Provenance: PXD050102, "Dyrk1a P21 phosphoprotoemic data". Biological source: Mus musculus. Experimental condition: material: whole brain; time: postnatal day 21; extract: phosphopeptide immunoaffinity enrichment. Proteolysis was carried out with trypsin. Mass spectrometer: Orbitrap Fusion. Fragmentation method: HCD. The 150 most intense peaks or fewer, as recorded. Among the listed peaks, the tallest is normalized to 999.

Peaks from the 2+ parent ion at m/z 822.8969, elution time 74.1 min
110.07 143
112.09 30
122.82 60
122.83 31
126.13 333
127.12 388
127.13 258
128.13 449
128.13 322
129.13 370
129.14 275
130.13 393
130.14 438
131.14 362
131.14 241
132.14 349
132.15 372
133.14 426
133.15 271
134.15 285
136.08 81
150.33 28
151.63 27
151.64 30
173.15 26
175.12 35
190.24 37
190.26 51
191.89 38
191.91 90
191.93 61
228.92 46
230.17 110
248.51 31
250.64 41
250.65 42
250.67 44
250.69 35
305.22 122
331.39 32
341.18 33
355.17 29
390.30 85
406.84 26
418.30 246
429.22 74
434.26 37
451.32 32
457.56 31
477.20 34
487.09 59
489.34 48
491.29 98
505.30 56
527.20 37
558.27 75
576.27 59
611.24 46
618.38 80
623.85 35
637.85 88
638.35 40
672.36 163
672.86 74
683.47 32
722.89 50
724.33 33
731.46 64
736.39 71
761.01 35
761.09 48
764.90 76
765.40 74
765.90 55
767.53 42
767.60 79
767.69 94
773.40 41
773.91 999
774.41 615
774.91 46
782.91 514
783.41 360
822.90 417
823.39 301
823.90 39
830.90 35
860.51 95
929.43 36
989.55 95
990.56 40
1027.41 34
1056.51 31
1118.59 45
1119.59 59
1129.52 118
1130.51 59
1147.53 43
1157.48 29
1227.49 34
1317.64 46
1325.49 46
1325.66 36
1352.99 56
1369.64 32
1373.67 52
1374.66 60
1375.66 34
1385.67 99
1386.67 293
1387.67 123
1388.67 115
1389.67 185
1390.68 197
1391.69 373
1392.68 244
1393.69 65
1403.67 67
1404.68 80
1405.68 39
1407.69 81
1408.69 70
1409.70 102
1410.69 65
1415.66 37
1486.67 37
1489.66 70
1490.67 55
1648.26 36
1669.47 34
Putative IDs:
1. (+304.21)-IAELEEERS(+79.97)QG 99%
Monoisotopic mass: 1643.7728 Da
Precursor mass error: +3.9 ppm
Intensity explained: 61%
Bond coverage: 8 of 10
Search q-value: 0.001
Taxon: Mus musculus
Neutral mass: 1643.779 Da
Peptide ends: one end was not made by the enzyme
Labelled peaks:
112.09,imm. R-NH3
126.13,reporter
127.12,reporter
127.13,reporter
128.13,reporter
128.13,reporter
129.13,reporter
129.14,reporter
130.13,reporter
130.14,reporter
131.14,reporter
131.14,reporter
132.14,reporter
132.15,reporter
133.14,reporter
133.15,reporter
134.15,reporter
305.22,tag ion
390.30,a1
418.30,b1
429.22,y4-H3PO4
489.34,b2
527.20,y4
558.27,y5-H3PO4
618.38,b3
637.85,b8++
638.35,b8++ isotope
672.36,b9-H3PO4++
672.86,b9-H3PO4++ isotope
731.46,b4
736.39,b10-H3PO4++
773.91,precursor-H3PO4++
774.41,precursor-H3PO4++ isotope
774.91,precursor-H3PO4++ 2nd isotope
822.90,precursor++
823.39,precursor++ isotope
823.90,precursor++ 2nd isotope
860.51,b5
929.43,y8-H3PO4
989.55,b6
990.56,b6 isotope
1027.41,y8
1118.59,b7
1119.59,b7 isotope
1129.52,y10-H3PO4
1227.49,y10